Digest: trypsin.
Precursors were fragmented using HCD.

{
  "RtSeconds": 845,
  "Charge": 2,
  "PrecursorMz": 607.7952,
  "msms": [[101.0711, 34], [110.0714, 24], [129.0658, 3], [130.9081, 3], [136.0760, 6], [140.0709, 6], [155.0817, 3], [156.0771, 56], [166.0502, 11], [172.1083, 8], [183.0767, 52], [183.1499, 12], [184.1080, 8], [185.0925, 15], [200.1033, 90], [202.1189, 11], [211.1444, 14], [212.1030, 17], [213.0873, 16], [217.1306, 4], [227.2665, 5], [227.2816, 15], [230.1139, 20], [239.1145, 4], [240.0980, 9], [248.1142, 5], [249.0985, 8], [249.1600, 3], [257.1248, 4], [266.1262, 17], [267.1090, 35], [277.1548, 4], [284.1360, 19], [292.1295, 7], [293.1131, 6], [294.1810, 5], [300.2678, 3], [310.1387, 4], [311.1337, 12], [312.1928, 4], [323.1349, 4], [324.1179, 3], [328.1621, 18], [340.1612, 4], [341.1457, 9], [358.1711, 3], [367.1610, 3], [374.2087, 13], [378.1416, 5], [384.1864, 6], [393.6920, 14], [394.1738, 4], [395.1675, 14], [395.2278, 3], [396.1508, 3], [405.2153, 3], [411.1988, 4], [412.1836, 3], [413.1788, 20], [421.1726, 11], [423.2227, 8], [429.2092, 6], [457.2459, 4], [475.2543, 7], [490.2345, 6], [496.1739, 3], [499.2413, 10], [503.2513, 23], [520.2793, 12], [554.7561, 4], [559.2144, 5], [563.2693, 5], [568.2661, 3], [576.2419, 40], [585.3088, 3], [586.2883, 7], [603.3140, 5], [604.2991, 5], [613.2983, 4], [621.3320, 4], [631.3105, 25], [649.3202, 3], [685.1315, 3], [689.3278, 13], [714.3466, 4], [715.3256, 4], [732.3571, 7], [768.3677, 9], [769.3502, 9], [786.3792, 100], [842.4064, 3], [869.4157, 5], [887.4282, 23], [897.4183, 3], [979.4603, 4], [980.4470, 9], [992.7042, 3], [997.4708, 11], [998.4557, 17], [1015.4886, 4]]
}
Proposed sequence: AQQTPLYEQH, probability 99%
PTMs: none; Chemical formula: C53H79N15O18; Calculated monoisotopic mass: 1213.5728 Da; Error: +2.5 ppm; Cleavages seen: 8 of 9; Measured neutral mass: 1213.576 Da
Peaks accounted for: imm(Q) (101.07) | imm(H) (110.07) | imm(Y) (136.08) | y1 (156.08) | a2 (172.11) | b2-17 (183.08) | int PL-28 (183.15) | b2 (200.10) | int QT-28 (202.12) | int PL (211.14) | int QT-18 (212.10) | int QT (230.11) | int LY-28 (249.16) | int QQ (257.12) | y2-18 (266.13) | y2-17 (267.11) | int LY (277.15) | y2 (284.14) | int YE (293.11) | int TPL-18 (294.18) | b3-17 (311.13) | int TPL (312.19) | b3 (328.16) | int QQT-18 (340.16) | int QQT (358.17) | int PLY (374.21) | y6^2 (393.69) | y3-18 (395.17) | y3-17 (396.15) | b4-18 (411.20) | b4-17 (412.18) | y3 (413.18) | int YEQ (421.17) | b4 (429.21) | int TPLY (475.25) | y8-18^2 (499.24) | int PLYE (503.25) | y4-17 (559.21) | y9-18^2 (563.27) | y4 (576.24) | b6-18 (621.33) | int PLYEQ (631.31) | y5 (689.33) | y6-18 (768.37) | y6-17 (769.35) | y6 (786.38) | y7-18 (869.42) | y7 (887.43) | y8-18 (997.47) | y8-17 (998.46) | y8 (1015.49)